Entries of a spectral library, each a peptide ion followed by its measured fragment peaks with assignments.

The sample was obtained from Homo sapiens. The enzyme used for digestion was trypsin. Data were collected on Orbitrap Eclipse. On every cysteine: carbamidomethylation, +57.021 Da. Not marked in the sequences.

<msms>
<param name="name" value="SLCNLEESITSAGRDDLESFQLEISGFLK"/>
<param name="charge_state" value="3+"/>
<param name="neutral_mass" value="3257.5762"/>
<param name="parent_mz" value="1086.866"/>
<peak_mz>113.892 133.042 173.128 181.471 181.483 201.123 275.081 361.154 458.175 475.197 485.897 551.320 588.281 589.293 664.403 738.925 793.457 844.021 906.527 945.449 978.013 1056.532 1057.040 1107.071 1107.562 1163.614 1207.114 1263.130 1268.675 1269.693 1271.634 1327.156 1336.158 1337.681 1392.702 1441.201 1442.223 1449.720 1529.776 1530.233</peak_mz>
<relInt>0.080 0.155 0.411 0.138 1.000 0.086 0.323 0.126 0.113 0.097 0.078 0.193 0.213 0.096 0.101 0.085 0.209 0.090 0.139 0.120 0.102 0.109 0.240 0.275 0.530 0.141 0.446 0.125 0.126 0.147 0.393 0.243 0.614 0.148 0.299 0.114 0.128 0.279 0.140 0.313</relInt>
<ann>"" "imm(C(cam))" "a2" "" "" "b2" "internal CN" "b3" "b4-NH3" "b4" "" "y5" "b5" "" "y6" "" "" "" "y8" "" "" "y19^2" "y19^2 isotope" "" "" "" "y22^2" "y23-NH3^2" "y11" "" "y23^2" "y24-H2O^2" "y24^2" "" "y25^2" "y26-NH3^2" "" "y26^2" "" ""</ann>
</msms>
Chance of being right: 0.99

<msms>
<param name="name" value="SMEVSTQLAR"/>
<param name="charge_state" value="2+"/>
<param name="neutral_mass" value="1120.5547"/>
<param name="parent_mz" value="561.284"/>
<peak_mz>86.096 104.052 140.144 143.081 147.112 175.119 181.507 183.112 191.084 200.139 201.124 211.107 219.079 228.134 246.157 260.110 296.197 348.122 359.243 362.203 487.299 525.268 588.346 589.342 621.362 654.309 675.379 732.359 747.385 748.388 765.344 774.447 782.370 860.463 861.475 885.474 895.453 903.490 1009.488 1020.471</peak_mz>
<relInt>0.203 0.082 0.066 0.351 0.073 0.086 0.537 0.070 0.689 0.087 0.096 0.064 0.522 0.368 0.059 0.058 0.066 0.414 0.102 0.054 0.110 0.095 0.192 0.056 0.093 0.250 1.000 0.057 0.056 0.084 0.100 0.667 0.244 0.061 0.124 0.065 0.369 0.829 0.141 0.092</relInt>
<ann>"imm(L/I)" "imm(M)" "" "" "" "y1" "" "" "a2" "" "" "" "b2" "" "y2" "" "" "b3" "y3" "" "y4" "" "y5" "" "" "" "y6" "" "" "" "" "y7" "" "" "" "y8-H2O" "" "y8" "" ""</ann>
</msms>
Chance of being right: 0.99

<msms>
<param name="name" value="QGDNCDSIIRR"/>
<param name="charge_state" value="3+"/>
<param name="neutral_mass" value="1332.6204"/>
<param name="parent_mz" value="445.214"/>
<peak_mz>129.102 141.066 167.055 168.077 169.061 173.128 175.119 181.483 223.064 225.043 279.198 284.087 314.194 322.714 341.019 342.997 353.110 359.029 371.222 380.118 380.227 427.277 429.088 433.539 439.211 460.243 500.236 508.750 517.264 522.748 540.360 557.262 566.263 574.776 580.258 585.769 594.775 603.288 627.392 672.200</peak_mz>
<relInt>0.012 0.013 0.160 0.010 0.030 0.010 0.040 0.037 0.026 0.041 0.016 0.011 0.011 0.166 0.033 0.034 0.018 1.000 0.010 0.010 0.065 0.037 0.065 0.015 0.186 0.100 0.011 0.045 0.082 0.013 0.013 0.015 0.035 0.029 0.011 0.015 0.014 0.052 0.014 0.026</relInt>
<ann>"" "" "" "b2-H2O" "b2-NH3" "" "y1" "" "" "" "y4^2" "b3-NH3" "y2-NH3" "y5^2" "" "" "" "" "y6-H2O^2" "" "y6^2" "y3-NH3" "" "" "precursor-H2O^3" "y7^2" "" "y8-NH3^2" "y8^2" "" "y4-NH3" "" "y9-NH3^2" "y9^2" "b10^2" "" "y10-NH3^2" "y10^2" "y5-NH3" "b6-H2O"</ann>
</msms>
Chance of being right: 0.99

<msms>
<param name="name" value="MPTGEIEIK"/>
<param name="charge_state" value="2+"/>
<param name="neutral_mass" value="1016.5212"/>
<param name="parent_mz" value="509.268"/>
<peak_mz>86.096 104.052 120.080 129.102 130.085 136.075 147.112 171.113 175.119 199.107 215.138 217.133 229.100 245.128 260.196 272.173 295.164 324.689 325.688 389.181 389.242 398.223 429.196 443.747 472.280 502.258 513.754 520.272 530.248 551.319 592.817 627.297 630.366 648.371 677.319 688.389 775.426 789.437 886.487 917.556</peak_mz>
<relInt>0.058 0.146 0.365 0.055 0.035 0.032 0.109 0.022 0.026 0.029 0.073 0.111 0.023 0.058 0.105 0.020 0.047 1.000 0.025 0.024 0.030 0.494 0.022 0.277 0.028 0.031 0.021 0.024 0.023 0.306 0.020 0.058 0.023 0.469 0.025 0.119 0.022 0.218 0.224 0.029</relInt>
<ann>"imm(L/I)" "imm(M)" "" "y1-H2O" "y1-NH3" "" "y1" "" "" "" "" "" "b2" "" "y2" "" "" "" "" "" "y3" "" "internal GEIE" "y8^2" "" "" "" "" "" "" "" "internal PTGEIE" "" "" "" "y6" "" "y7" "y8" ""</ann>
</msms>
Chance of being right: 0.99